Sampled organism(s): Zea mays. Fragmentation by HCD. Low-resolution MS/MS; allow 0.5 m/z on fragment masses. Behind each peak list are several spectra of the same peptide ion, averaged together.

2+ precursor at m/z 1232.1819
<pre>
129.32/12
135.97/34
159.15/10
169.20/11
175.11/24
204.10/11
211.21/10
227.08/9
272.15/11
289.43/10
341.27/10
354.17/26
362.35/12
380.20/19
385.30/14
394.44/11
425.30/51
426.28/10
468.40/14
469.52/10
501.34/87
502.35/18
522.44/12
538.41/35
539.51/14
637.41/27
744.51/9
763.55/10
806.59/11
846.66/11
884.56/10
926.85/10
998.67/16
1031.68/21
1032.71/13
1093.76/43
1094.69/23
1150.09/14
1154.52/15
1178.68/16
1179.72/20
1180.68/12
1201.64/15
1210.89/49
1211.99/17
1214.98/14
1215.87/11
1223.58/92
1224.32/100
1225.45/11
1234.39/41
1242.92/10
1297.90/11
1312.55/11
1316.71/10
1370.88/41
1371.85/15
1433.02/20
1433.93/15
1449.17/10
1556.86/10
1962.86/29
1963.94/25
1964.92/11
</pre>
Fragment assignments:
- precursor-18(2+), 1223.58
- y4, 501.34
- b11, 1093.76
- y13, 1370.88
- y12(2+), 637.41
- y1, 175.11
- b11 isotope, 1094.69
- y10, 1031.68
- b14, 1433.02
- y4 isotope, 502.35
- y20(2+), 998.67
- b14 isotope, 1433.93
- y13 isotope, 1371.85
- y23(2+), 1154.52
- y3-17, 385.30
- b4, 468.40
- y10 isotope, 1032.71
- a1, 129.32
- b9-17, 846.66
- b8, 806.59
- a3, 341.27
- b16-18, 1556.86
- y2, 289.43
First choice: RVLVPVAAGTEPIEAATTADVLNR
Posterior probability: 0.90
Also possible: none
Molecular formula: C107H183N31O35
Calculated monoisotopic mass: 2462.3493 Da
Bond coverage: 9 of 23
Stretches of unproven order: V2-V4, P5-A8, G9-E11, I13-E14, A15-D20, V21-L22